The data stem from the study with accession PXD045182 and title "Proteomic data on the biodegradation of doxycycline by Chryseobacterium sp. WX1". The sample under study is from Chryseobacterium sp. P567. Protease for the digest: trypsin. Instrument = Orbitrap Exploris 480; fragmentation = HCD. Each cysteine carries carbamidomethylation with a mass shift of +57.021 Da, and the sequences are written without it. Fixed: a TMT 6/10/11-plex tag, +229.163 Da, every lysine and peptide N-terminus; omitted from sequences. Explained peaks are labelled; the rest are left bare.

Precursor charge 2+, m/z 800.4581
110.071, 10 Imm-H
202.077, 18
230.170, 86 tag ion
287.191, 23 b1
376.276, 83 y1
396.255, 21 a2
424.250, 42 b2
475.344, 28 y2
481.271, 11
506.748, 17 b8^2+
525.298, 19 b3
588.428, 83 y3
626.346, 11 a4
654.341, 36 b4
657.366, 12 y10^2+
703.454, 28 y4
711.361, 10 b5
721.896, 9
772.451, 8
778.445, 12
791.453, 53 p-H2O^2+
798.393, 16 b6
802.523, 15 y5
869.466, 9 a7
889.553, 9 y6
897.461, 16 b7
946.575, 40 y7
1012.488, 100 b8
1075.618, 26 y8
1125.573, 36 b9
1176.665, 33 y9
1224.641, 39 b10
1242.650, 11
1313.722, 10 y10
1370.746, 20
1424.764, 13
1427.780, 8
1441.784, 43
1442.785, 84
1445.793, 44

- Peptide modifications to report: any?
  No modification to report.

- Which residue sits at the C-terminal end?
  Lysine, symbol K.

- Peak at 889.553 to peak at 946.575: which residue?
  A gap of 57.022 fits glycine (G), residue mass 57.021.

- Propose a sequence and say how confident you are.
  GHTEGSVDLVK
Certainty: very strong

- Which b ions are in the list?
  b1, b2, b3, b4, b5, b6, b7, b8, b9 and b10.

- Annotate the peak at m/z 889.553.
  That's y6 at m/z 889.553, in other words the last 6 residues (SVDLVK), charge 1+.

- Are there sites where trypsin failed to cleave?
  No.